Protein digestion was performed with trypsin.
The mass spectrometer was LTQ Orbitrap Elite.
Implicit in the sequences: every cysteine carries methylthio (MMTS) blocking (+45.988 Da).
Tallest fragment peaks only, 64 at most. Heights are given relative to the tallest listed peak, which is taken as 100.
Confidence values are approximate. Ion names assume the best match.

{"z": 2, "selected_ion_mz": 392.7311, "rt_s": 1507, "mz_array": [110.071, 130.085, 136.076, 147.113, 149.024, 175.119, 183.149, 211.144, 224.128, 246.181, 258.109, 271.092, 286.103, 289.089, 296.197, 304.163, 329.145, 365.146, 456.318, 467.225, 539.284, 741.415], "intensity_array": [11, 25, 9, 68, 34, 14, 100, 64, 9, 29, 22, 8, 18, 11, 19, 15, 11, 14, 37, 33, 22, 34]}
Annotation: y1-NH3 (130.085), y1 (147.113), y2 (246.181), b2 (258.109), b3 (329.145), y4 (456.318), b5 (539.284)
Call: [Formyl]-QTAPLVK [85%]
Monoisotopic mass: 783.4491 Da | Explained intensity: 35% | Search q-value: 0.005 | Observed mass: 783.448 Da | Order not shown by the fragments: Q1-T2, P4-L5